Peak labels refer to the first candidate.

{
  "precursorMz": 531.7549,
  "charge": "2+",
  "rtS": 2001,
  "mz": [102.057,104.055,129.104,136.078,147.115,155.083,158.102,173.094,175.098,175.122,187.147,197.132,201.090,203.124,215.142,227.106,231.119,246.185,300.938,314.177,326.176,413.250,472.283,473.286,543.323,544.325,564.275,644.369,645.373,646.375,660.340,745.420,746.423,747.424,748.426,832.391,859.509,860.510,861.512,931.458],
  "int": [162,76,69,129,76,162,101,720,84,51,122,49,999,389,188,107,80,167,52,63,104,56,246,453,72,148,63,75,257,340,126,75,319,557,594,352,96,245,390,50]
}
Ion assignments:
ion	m/z
y1 +R	175.122
y6	660.340
y8 +GD	832.391
y9 +V	931.458
b2 +MV	231.119
a2	203.124
E immonium	102.057
M immonium	104.055
First choice: MVGDGIDEAR
Conf.: 90%
Mass error: +13.2 ppm
Bonds covered: 4 of 9
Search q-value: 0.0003
Protein: Quinone-dependent D-lactate dehydrogenase (dld, A0A9Q3SYC7)
Organism: Leuconostoc gasicomitatum
Neutral mass: 1061.495 Da

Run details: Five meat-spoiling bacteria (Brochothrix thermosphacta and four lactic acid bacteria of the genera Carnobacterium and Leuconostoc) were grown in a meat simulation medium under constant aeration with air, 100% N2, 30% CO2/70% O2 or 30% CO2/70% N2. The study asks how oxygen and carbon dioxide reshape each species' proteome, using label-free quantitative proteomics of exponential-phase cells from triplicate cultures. The digesting enzyme was trypsin. Fragmentation by HCD; spectra measured on Q Exactive HF-X.